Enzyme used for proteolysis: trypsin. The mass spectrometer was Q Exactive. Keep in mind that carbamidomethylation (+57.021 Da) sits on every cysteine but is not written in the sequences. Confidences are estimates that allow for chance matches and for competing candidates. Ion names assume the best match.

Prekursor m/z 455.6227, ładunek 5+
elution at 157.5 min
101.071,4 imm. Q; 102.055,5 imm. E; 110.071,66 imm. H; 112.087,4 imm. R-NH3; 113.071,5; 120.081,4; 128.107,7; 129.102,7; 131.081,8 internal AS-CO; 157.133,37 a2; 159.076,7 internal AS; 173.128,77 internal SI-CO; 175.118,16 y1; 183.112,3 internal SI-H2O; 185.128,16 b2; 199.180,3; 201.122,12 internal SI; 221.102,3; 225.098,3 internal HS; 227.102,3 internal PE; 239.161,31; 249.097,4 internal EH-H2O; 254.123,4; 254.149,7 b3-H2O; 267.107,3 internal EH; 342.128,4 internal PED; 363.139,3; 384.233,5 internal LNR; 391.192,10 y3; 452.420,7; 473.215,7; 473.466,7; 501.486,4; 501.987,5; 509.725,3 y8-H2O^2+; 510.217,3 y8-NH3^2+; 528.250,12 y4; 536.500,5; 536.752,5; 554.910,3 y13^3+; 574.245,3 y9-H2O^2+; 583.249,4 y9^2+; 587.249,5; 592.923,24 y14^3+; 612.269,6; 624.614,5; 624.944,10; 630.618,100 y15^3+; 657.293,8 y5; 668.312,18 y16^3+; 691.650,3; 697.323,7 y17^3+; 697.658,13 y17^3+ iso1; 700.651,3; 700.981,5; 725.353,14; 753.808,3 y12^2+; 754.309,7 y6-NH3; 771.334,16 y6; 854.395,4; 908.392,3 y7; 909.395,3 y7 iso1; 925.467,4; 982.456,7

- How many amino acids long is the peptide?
  19 residues long.

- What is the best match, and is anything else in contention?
  LASILNRPEDEQHNEHSER
How sure: confident

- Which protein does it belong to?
  aralkylamine N-acetyltransferase (Bm5112, A0A5S6PP86), residues 79 to 97 (other genes whose proteins hold it: 1).

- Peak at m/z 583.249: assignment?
  For m/z 583.249, the assignment is y9^2+: the last 9 residues (EQHNEHSER), charge 2+.